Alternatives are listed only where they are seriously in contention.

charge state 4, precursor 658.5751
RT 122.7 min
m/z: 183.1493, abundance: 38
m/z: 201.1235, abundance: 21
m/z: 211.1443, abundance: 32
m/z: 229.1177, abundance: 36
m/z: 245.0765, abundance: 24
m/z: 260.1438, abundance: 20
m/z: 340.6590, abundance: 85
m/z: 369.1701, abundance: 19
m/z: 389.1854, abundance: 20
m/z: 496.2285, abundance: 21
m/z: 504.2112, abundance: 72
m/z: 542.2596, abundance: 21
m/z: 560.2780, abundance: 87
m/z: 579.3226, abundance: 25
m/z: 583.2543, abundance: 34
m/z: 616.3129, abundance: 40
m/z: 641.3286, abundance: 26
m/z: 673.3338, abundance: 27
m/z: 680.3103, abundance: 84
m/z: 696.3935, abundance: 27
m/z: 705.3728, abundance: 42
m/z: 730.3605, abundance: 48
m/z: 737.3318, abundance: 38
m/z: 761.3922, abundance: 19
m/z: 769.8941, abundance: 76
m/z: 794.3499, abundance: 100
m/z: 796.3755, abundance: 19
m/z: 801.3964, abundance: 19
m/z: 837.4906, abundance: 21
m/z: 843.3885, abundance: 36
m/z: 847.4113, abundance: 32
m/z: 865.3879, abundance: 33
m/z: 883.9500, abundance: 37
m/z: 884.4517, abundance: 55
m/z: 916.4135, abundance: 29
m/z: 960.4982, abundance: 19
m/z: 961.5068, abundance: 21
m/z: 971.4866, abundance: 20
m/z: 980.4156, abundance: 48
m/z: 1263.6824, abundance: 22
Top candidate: MKEDPELKPILDEIDAGGPSAMM[Oxidation]K (55%); alternatively MKEDPELKPILDEIDAGGPSAM[Oxidation]MK (45%)
The site of the modification is ambiguous.
Neutral mass: 2630.271 Da
Fragment matches (best match):
m/z: 183.1493, abundance: 38, ion: PI-CO internal
m/z: 201.1235, abundance: 21, ion: LD-CO internal
m/z: 211.1443, abundance: 32, ion: PI internal
m/z: 229.1177, abundance: 36, ion: LD internal
m/z: 245.0765, abundance: 24, ion: ED internal
m/z: 260.1438, abundance: 20, ion: b_2
m/z: 340.6590, abundance: 85, ion: y_6^2
m/z: 369.1701, abundance: 19, ion: y_7^2
m/z: 389.1854, abundance: 20, ion: b_3
m/z: 496.2285, abundance: 21, ion: y_4
m/z: 504.2112, abundance: 72, ion: b_4
m/z: 542.2596, abundance: 21, ion: ?
m/z: 560.2780, abundance: 87, ion: ?
m/z: 579.3226, abundance: 25, ion: ?
m/z: 583.2543, abundance: 34, ion: y_5
m/z: 616.3129, abundance: 40, ion: y_6-CH4SO
m/z: 641.3286, abundance: 26, ion: ?
m/z: 673.3338, abundance: 27, ion: y_7-CH4SO
m/z: 680.3103, abundance: 84, ion: y_6
m/z: 696.3935, abundance: 27, ion: ?
m/z: 705.3728, abundance: 42, ion: b_12^2
m/z: 730.3605, abundance: 48, ion: y_8-CH4SO
m/z: 737.3318, abundance: 38, ion: y_7
m/z: 761.3922, abundance: 19, ion: ?
m/z: 769.8941, abundance: 76, ion: b_13^2
m/z: 794.3499, abundance: 100, ion: y_8
m/z: 796.3755, abundance: 19, ion: ?
m/z: 801.3964, abundance: 19, ion: y_9-CH4SO
m/z: 837.4906, abundance: 21, ion: ?
m/z: 843.3885, abundance: 36, ion: b_7
m/z: 847.4113, abundance: 32, ion: ?
m/z: 865.3879, abundance: 33, ion: y_9
m/z: 883.9500, abundance: 37, ion: b_15^2
m/z: 884.4517, abundance: 55, ion: b_15^2+i
m/z: 916.4135, abundance: 29, ion: y_10-CH4SO
m/z: 960.4982, abundance: 19, ion: ?
m/z: 961.5068, abundance: 21, ion: ?
m/z: 971.4866, abundance: 20, ion: b_8
m/z: 980.4156, abundance: 48, ion: y_10
m/z: 1263.6824, abundance: 22, ion: ?

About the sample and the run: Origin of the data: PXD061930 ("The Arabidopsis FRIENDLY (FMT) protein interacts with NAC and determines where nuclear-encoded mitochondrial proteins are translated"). This sample is of Arabidopsis thaliana origin. Experimental condition: material: seedlings; time: 8 days growth, 6 h biotin labelling; medium: liquid medium; extract: streptavidin-purified biotinylated proteins, on-bead trypsin digest. Protein cleavage by trypsin. Analysis was carried out on Q Exactive Plus.